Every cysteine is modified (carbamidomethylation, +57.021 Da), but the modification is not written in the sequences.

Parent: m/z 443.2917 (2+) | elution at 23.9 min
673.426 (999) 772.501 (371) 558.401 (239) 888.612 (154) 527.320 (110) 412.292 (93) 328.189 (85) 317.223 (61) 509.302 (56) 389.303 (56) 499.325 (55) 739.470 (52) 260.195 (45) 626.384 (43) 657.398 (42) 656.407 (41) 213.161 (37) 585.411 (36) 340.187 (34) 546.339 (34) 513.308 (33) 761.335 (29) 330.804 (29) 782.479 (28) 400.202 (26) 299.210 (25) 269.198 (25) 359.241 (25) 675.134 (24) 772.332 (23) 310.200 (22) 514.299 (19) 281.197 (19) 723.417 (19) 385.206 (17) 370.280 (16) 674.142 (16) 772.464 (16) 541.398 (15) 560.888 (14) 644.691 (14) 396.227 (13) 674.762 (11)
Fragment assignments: y2 +LK (260.195), y5 +LGK (558.401), y6 +D (673.426), y7 +V (772.501), b2 +IV (213.161), b3 +D (328.189), b6 +LGK (626.384), b7 +L (739.470), y3-H2O (370.280), y6-NH3 (656.407), internal LGK (299.210), internal LGKL (412.292)
Matches: {"IVDLGKLK": "98%"}
Mods: none; Bond coverage: 5 of 7; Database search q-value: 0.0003; From protein: Translation initiation factor IF-3 (infC, P0A3L0); Residues: 69-76; Organism: Brucella abortus; Neutral mass: 884.569 Da; Order taken from the database: L4-K6

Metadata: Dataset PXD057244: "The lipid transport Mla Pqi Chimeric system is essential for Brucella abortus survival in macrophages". The sample analysed here came from Brucella abortus. Experimental condition: material: cell lysate; extract: Strep-tag affinity pull-down of MpcA (MagStrep XT beads). Digest: trypsin. These spectra were measured on timsTOF Pro.